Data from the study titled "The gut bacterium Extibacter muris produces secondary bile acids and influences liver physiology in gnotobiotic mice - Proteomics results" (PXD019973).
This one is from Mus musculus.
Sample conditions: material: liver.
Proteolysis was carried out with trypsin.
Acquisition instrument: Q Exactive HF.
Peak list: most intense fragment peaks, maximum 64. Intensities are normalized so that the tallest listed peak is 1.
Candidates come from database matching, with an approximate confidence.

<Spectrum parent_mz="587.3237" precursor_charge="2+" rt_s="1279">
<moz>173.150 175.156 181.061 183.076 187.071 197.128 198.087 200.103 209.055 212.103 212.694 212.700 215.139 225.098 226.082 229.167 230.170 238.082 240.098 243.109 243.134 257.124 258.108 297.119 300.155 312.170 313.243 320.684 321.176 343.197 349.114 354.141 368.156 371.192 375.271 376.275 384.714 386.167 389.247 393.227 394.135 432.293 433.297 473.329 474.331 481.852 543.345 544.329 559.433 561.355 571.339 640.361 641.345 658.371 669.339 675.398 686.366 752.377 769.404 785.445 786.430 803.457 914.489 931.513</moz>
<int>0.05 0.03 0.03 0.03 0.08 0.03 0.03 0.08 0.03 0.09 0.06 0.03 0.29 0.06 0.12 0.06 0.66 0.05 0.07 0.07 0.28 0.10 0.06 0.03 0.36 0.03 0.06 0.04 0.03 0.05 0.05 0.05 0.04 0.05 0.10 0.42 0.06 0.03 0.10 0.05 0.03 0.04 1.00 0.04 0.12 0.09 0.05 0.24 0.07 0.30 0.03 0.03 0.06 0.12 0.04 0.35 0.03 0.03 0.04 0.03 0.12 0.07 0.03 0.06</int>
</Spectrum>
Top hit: IEGAQNQGK[+229.1629]
Probability: 99%
Alternatives: nothing close
Modified residues: a TMT 6/10/11-plex tag on K9; Monoisotopic mass: 1172.6352 Da; Precursor error: -2.0 ppm; Backbone bonds with an ion: 7 of 8; Protein: Ribosome-binding protein 1 (Rrbp1, Q99PL5); Measured neutral mass: 1172.633 Da
Labelled peaks: 187.071: int(EG); 200.103: int(AQ); 215.139: a2+; 230.170: tag ion; 240.098: int(EGA-H2O); 243.109: int(QN); 243.134: b2+; 257.124: int(GAQ); 258.108: int(EGA); 300.155: b3+; 343.197: a4+; 371.192: b4+; 376.275: y1+; 386.167: int(EGAQ); 433.297: y2+; 543.345: y3-H2O+; 544.329: y3-NH3+; 561.355: y3+; 658.371: y4-NH3+; 675.398: y4+; 786.430: y5-NH3+; 803.457: y5+; 914.489: y7-NH3+; 931.513: y7+